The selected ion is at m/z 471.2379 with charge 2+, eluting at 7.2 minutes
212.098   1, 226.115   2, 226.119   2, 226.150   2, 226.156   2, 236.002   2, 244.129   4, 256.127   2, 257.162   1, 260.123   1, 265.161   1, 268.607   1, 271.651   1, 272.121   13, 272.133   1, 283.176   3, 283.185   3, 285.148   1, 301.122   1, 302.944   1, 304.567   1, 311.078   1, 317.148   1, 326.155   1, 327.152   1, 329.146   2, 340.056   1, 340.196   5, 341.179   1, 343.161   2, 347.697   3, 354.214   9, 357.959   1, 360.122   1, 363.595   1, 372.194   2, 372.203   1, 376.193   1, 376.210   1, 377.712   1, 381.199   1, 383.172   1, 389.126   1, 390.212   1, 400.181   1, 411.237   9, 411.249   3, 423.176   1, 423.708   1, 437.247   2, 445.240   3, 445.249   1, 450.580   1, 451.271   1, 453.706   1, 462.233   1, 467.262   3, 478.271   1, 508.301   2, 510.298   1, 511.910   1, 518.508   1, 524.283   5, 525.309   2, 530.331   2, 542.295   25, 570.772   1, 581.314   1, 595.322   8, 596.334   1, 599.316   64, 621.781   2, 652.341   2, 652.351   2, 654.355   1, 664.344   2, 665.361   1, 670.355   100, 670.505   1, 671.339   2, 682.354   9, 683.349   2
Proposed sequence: DGVAGPKGPSG
ID confidence: very strong, 99%
Mods: none | Chemical formula: C39H64N12O15 | Calculated monoisotopic mass: 940.4614 Da | Precursor mass error: -0.2 ppm | Share of listed intensity explained: 72% | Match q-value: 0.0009 | Species: Mus musculus | Order not shown by the fragments: D1-V3, S10-G11
Peak assignments:
- 226.12: int(AGP)
- 226.16: int(PK)
- 244.13: a3
- 260.12: y3
- 271.65: y6^2
- 272.12: b3
- 283.18: int(GPK)
- 317.15: y4
- 343.16: b4
- 354.21: int(AGPK)
- 376.21: y9-18^2
- 381.20: b9-18^2
- 390.21: b9^2
- 400.18: b5
- 445.24: y5
- 462.23: parent-18^2
- 467.26: int(PKGPS)
- 524.28: y6-18
- 542.30: y6
- 581.31: y7-18
- 599.32: y7
- 652.34: y8-18
- 654.36: a8
- 664.34: b8-18
- 670.36: y8
- 682.35: b8

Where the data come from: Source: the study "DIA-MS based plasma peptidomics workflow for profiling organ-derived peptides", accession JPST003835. Sampled organism(s): Mus musculus. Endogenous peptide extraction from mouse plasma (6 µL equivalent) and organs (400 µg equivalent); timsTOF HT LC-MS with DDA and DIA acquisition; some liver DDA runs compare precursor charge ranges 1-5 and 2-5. Experimental condition: material: plasma; extract: endogenous peptide extract. Undigested sample; no protease applied. Source instrument: timsTOF HT.